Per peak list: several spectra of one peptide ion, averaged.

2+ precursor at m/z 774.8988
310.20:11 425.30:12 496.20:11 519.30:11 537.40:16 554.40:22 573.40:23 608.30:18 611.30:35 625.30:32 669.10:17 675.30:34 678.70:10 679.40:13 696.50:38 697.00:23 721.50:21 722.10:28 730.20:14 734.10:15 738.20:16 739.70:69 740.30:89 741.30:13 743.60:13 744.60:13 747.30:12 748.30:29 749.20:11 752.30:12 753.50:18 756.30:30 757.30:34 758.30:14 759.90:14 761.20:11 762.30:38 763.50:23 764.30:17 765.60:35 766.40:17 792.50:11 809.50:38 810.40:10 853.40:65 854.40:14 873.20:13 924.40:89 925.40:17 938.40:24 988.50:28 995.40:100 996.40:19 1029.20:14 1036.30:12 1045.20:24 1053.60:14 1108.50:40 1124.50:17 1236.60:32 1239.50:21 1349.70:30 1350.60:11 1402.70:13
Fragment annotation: {"310.20": "y2", "425.30": "y3", "496.20": "y4", "611.30": "y5", "740.30": "y6", "853.40": "y7", "924.40": "y8", "995.40": "y9", "1108.50": "y10", "1236.60": "y11", "1349.70": "y12", "675.30": "y12++", "739.70": "y13++", "554.40": "b5", "625.30": "b6", "696.50": "b7", "809.50": "b8", "938.40": "b9", "1053.60": "b10", "1124.50": "b11", "1239.50": "b12", "1402.70": "b13", "608.30": "b6-NH3", "679.40": "b7-NH3", "792.50": "b8-NH3", "765.60": "prec-H2O++", "741.30": "y6 13C", "810.40": "b8 13C", "854.40": "y7 13C", "925.40": "y8 13C", "996.40": "y9 13C", "1350.60": "y12 13C"}
Call: AQIQLAAIEDADYK
Estimated confidence: secure, 99%
Formula: C68H109N17O24
Monoisotopic mass: 1547.7831 Da
Intensity explained: 63%
Bond coverage: 13 of 13
Organism: Schizosaccharomyces pombe

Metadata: Species of origin: Schizosaccharomyces pombe. The technique used to fragment the peptides was CID. Fragment masses are of low resolution, good to about 0.5 m/z.